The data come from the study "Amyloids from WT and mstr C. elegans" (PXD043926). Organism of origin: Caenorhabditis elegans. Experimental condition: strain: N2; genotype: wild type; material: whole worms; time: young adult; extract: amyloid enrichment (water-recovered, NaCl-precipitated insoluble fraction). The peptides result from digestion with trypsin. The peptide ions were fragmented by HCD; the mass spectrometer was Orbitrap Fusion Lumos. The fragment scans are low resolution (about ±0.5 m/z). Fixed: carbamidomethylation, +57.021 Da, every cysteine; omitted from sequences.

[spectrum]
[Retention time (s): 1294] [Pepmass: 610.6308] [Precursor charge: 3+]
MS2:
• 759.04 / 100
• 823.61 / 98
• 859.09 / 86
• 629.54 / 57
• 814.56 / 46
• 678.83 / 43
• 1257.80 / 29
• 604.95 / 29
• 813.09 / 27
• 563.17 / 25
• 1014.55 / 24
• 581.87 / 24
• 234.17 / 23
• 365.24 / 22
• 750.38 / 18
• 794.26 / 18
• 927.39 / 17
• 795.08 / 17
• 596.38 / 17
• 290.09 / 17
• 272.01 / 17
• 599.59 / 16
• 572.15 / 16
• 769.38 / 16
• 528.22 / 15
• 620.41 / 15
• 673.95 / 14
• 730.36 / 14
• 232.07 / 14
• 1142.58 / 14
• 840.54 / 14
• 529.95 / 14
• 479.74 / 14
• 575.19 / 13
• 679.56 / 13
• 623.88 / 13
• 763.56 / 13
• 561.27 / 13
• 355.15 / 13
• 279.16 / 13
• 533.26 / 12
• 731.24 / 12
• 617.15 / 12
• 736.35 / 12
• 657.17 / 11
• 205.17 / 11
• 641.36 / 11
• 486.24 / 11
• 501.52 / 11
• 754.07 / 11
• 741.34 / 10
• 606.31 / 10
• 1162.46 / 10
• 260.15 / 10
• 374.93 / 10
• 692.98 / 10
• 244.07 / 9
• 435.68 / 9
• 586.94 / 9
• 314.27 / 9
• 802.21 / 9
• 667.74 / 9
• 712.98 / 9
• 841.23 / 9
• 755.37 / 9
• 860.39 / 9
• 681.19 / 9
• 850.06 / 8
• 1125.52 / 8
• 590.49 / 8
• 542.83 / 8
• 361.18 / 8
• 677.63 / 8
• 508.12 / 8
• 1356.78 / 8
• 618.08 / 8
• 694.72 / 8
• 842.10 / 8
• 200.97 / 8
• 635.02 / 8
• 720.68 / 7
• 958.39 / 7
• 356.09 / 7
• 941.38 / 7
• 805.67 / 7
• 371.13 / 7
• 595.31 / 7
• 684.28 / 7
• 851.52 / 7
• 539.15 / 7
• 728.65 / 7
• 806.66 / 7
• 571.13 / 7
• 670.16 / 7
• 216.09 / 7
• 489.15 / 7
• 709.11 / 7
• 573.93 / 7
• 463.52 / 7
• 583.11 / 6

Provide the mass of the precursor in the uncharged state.
Neutral mass: 1828.871 Da; formula: (m/z − 1.00728) × 3.

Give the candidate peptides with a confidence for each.
LAECVDQSSAKLYMSK 99%

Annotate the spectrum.
- y2, 234.17
- y3, 365.24
- y4, 528.22
- y5, 641.36
- y6, 769.38
- y7, 840.54
- y9, 1014.55
- y9^2, 508.12
- y10, 1142.58
- y10^2, 572.15
- y11^2, 629.54
- y12, 1356.78
- y12^2, 678.83
- y13^2, 759.04
- y14^2, 823.61
- y15^2, 859.09
- b3, 314.27
- b11^2, 595.31
- y2-H2O, 216.09
- y14-H2O^2, 814.56
- p-H2O^3, 604.95

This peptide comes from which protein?
NADH dehydrogenase [ubiquinone] 1 alpha subcomplex subunit 8 (ndua-8, Q9BL03), residues 88 to 103.

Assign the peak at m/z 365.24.
The identity of the m/z 365.24 peak is y3: the last 3 residues (MSK), charge 1+.

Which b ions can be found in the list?
b3 and b11.

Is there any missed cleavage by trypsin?
1 left uncut: after K11.